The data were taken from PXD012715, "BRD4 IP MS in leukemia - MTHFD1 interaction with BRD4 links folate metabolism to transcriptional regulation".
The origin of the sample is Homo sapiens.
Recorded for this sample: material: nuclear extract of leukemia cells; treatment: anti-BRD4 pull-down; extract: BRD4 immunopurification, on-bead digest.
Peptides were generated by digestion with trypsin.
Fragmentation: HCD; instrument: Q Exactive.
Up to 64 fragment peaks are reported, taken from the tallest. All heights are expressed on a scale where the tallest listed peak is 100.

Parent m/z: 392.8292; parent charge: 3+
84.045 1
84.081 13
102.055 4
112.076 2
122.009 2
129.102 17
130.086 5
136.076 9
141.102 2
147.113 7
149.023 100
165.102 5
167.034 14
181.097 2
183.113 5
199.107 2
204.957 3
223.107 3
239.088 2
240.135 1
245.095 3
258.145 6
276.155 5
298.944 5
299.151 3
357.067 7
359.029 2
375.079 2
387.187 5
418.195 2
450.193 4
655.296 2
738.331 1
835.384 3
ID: C(+45.99)KPM(+15.99)SYEEK
Estimated probability: 99%
Other contenders: none found
Mods: methylthio (MMTS) blocking on C1 and oxidation on M4; Elemental formula: C48H77N11O17S3; Mass error: -0.3 ppm; Intensity explained: 35%; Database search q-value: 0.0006; Protein's organism: Homo sapiens
Matched peaks: 84.045 Imm-E-H2O, 84.081 Imm-K-NH3, 102.055 Imm-E, 122.009 a(1), 129.102 y(1)-H2O, 130.086 y(1)-NH3, 136.076 Imm-Y, 147.113 y(1), 258.145 y(2)-H2O, 276.155 y(2), 387.187 y(3)-H2O, 418.195 y(7)-CH4SO^2, 450.193 y(7)^2, 655.296 y(5), 738.331 y(6)-CH4SO, 835.384 y(7)-CH4SO